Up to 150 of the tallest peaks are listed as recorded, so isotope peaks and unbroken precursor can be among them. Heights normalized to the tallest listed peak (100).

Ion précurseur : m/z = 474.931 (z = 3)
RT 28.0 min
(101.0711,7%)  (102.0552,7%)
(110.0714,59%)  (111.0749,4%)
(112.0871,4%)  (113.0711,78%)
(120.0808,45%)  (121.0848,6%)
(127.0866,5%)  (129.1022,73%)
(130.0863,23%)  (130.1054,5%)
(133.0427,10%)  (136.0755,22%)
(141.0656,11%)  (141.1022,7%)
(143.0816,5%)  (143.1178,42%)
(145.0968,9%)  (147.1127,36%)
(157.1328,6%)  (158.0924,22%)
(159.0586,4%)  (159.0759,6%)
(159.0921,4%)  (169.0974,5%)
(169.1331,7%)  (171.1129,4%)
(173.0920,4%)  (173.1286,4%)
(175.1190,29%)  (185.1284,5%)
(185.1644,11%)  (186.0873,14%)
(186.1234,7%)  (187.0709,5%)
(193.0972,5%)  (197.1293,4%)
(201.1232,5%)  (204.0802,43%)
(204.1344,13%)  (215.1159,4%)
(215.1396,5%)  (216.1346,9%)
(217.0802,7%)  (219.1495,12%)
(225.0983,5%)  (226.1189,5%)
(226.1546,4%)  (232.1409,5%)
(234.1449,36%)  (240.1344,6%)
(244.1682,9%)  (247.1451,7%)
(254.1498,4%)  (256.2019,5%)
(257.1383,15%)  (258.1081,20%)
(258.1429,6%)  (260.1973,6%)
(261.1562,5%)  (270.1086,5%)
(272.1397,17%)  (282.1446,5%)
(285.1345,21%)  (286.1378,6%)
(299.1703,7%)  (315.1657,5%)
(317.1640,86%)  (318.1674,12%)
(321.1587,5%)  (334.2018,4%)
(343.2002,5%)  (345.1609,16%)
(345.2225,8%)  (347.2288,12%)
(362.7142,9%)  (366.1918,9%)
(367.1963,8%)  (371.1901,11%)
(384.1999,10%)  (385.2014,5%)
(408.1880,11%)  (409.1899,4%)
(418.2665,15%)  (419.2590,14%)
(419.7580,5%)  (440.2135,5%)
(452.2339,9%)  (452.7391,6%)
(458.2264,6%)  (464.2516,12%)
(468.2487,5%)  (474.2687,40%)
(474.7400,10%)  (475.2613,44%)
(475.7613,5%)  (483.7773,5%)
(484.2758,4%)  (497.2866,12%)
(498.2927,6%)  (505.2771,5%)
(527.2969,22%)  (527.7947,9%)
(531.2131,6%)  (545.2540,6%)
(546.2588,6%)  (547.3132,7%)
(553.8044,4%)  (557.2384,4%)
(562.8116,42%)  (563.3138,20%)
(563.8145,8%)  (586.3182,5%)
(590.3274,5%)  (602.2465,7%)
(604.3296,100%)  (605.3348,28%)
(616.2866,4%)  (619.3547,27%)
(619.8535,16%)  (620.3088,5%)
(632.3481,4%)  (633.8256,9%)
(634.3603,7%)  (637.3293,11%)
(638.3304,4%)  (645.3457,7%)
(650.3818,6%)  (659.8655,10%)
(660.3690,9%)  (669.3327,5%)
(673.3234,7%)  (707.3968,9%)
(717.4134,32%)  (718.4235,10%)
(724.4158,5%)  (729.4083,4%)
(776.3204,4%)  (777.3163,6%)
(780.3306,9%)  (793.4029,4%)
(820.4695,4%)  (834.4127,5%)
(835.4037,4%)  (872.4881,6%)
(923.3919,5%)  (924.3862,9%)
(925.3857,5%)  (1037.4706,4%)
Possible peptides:
1) NALASELGPAPARR [0.90]
Mods: none; Theoretical neutral mass: 1421.7739 Da; Matched intensity: 16%; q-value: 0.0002; Precursor neutral mass: 1421.771 Da
Peak identities: 562.8116 y11 2+, 175.1190 y1, 619.3547 y12 2+, 158.0924 a2, 527.2969 y10 2+, 563.3138 y11 2+ isotope, 619.8535 y12 2+ isotope, 186.0873 b2, 419.2590 y8 2+, 527.7947 y10 2+ isotope, 362.7142 y7 2+, 707.3968 y7-NH3, 563.8145 y11 2+ 2nd isotope, 299.1703 b3, 102.0552 immonium E, 419.7580 y8 2+ isotope, 483.7773 y9 2+, 724.4158 y7, 282.1446 b3-NH3, 440.2135 b5-NH3, 334.2018 y6 2+, 112.0871 immonium R-NH3, 553.8044 y11-H2O 2+, 484.2758 y9 2+ isotope

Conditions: Organism of origin: Equus caballus. Sample details: material: embryo (conceptus). The protein sample was treated with trypsin for digestion. Instrument and fragmentation method: Q Exactive HF, HCD.